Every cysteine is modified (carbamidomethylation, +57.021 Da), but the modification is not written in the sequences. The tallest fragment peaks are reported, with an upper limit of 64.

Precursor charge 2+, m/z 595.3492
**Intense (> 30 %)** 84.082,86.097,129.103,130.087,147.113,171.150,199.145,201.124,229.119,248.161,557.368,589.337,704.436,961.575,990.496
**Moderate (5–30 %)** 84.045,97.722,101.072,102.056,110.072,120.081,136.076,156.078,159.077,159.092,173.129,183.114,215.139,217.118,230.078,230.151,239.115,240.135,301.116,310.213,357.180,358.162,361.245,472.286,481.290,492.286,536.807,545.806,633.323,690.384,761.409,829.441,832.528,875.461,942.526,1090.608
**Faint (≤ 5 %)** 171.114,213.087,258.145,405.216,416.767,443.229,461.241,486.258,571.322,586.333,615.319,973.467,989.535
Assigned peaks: 147.113 y1+, 248.161 y2+, 361.245 y3+, 557.368 y5+, 704.436 y6+, 832.528 y7+, 416.767 y7++, 961.575 y8+, 481.290 y8++, 1090.608 y9+, 545.806 y9++, 229.119 b2+, 358.162 b3+, 486.258 b4+, 633.323 b5+, 829.441 b7+, 942.526 b8+, 129.103 y1-H2O+, 130.087 y1-NH3+, 230.151 y2-H2O+, 472.286 y8-H2O++, 536.807 y9-H2O++, 615.319 b5-H2O+, 357.180 b6-NH3++, 201.124 a2+, 586.333 prec-H2O++, 215.139 int IT, 240.135 int EK-H2O, 258.145 int EK, 310.213 int PVI, 405.216 int EKF, 84.045 imm. E-H2O, 84.082 imm. K-NH3, 86.097 imm. L/I, 102.056 imm. E, 120.081 imm. F
Potential peptides:
* VEEKFPVITK (firm)
Molecular formula: C56H92N12O16
Calculated monoisotopic mass: 1188.6754 Da
Error: +7.1 ppm
Bond coverage: 8 of 9
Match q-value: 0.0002
Protein match: Perilipin (NEMVEDRAFT_v1g237612, A7SZB9)
Location: 115-124
Protein's organism: Nematostella vectensis

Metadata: The sample originates from Nematostella vectensis. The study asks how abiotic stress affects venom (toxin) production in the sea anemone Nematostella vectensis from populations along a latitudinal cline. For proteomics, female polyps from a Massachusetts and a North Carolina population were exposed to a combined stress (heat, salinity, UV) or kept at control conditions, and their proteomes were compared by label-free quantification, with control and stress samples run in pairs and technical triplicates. Sample conditions: material: whole polyps (3 females pooled); strain: North Carolina population; treatment: control (20 °C, normal conditions). Proteins were subjected to digestion with trypsin. Which instrument and fragmentation? Q Exactive and HCD.